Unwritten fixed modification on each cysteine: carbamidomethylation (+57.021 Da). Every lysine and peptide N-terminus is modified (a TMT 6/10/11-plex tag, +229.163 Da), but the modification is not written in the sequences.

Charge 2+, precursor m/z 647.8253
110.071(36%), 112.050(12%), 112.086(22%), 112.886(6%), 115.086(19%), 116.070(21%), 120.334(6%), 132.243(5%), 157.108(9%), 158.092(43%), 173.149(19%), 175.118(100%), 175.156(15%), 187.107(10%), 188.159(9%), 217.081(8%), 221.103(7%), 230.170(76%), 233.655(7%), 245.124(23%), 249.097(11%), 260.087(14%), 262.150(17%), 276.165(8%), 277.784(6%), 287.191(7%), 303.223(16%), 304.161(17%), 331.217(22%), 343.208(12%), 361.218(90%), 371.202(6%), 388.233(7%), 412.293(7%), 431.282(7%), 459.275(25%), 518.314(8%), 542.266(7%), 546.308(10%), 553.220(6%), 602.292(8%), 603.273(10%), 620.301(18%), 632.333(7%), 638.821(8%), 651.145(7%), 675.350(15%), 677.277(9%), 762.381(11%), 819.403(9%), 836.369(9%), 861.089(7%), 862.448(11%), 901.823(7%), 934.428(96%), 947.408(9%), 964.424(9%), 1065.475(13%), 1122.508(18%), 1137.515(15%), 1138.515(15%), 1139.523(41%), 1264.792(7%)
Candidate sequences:
* TQSESGDVSR (secure)
Theoretical neutral mass: 1293.6364 Da
Error: -0.2 ppm
Source protein: Lysine-specific demethylase 5A (KDM5A, P29375)
Position in protein: 223-232
Organism: Homo sapiens
Observed mass: 1293.636 Da
Assigned peaks: imm. R-NH3 at 112.086, y1-H2O at 157.108, y1-NH3 at 158.092, y1 at 175.118, internal VS at 187.107, internal SE at 217.081, whole tag at 230.170, y2-NH3 at 245.124, internal SGD at 260.087, y2 at 262.150, a1 at 303.223, b1 at 331.217, y3-H2O at 343.208, y3 at 361.218, a2 at 431.282, b2 at 459.275, a3 at 518.314, b3 at 546.308, y6-H2O at 602.292, y6-NH3 at 603.273, y6 at 620.301, p-H2O(2+) at 638.821, b4 at 675.350, b5 at 762.381, b6 at 819.403, y8 at 836.369, b7 at 934.428, y9-NH3 at 947.408, y9 at 964.424

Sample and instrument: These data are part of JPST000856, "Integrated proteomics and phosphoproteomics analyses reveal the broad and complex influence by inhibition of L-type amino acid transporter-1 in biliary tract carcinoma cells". This sample is of Homo sapiens origin. The sample: strain: KKU-055; material: biliary tract cancer cells; extract: whole proteome. The digestion used trypsin. MS instrument: Q Exactive.